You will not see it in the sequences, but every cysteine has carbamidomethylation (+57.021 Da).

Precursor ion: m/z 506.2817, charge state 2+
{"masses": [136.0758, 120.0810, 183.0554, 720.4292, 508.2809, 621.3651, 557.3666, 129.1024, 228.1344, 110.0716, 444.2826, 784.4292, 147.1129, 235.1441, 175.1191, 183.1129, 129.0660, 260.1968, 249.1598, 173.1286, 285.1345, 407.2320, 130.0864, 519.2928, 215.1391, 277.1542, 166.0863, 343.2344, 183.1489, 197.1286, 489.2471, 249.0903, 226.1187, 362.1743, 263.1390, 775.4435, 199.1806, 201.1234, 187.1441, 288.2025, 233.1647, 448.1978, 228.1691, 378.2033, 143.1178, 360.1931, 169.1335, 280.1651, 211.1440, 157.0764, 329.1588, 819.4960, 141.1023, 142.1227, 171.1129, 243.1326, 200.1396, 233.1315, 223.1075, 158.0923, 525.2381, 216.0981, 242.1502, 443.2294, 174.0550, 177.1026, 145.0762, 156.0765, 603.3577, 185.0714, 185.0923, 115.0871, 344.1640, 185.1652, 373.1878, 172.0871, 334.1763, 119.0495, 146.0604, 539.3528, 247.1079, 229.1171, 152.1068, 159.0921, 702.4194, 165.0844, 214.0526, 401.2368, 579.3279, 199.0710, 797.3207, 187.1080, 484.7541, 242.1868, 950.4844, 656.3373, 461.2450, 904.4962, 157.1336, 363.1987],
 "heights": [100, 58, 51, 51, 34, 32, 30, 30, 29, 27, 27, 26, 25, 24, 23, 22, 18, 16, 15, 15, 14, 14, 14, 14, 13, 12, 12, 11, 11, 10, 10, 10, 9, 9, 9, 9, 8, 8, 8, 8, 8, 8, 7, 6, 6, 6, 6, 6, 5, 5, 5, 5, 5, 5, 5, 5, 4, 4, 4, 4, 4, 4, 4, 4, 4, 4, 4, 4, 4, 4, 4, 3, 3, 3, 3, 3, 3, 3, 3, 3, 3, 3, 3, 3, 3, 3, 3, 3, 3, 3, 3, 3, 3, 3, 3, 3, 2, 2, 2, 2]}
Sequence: GAVYLTM[Oxidation]LK
Estimated probability: 0.99
Modified residues: oxidation on M7; Elemental formula: C46H78N10O13S; Monoisotopic mass: 1010.5471 Da; Precursor mass error: +1.8 ppm; Matched intensity: 46%; Bond coverage: 7 of 8; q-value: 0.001; Measured neutral mass: 1010.549 Da; Residues whose order the peaks leave open: G1-A2
Fragment matches: 147.11 = y1 +K, 260.20 = y2 +L, 407.23 = y3 +M[Oxidation], 508.28 = y4 +T, 621.37 = y5 +L, 784.43 = y6 +Y, 129.07 = b2 +GA, 228.13 = b3 +V, 129.10 = y1-H2O, 130.09 = y1-NH3, 242.19 = y2-H2O, 343.23 = y3-CH4SO, 444.28 = y4-CH4SO, 557.37 = y5-CH4SO, 603.36 = y5-H2O, 720.43 = y6-CH4SO, 819.50 = y7-CH4SO, 373.19 = b4-H2O, 200.14 = a3, 334.18 = internal AVY, 344.16 = internal LTM[Oxidation]-H2O, 360.19 = internal YLT-H2O, 362.17 = internal LTM[Oxidation], 378.20 = internal YLT, 525.24 = internal YLTM[Oxidation], 136.08 = immonium Y

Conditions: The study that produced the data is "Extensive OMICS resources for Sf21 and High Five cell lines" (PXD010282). The study's record names Spodoptera frugiperda and Trichoplusia ni. Conditions of this sample: strain: Sf21; material: cells; extract: tryptic peptides, high pH reversed-phase prefractionated; method: MaxQuant Andromeda peak list, HCD FTMS. Digestion of the proteins employed trypsin. Charge deconvolution was applied to those fragments whose charge was readable.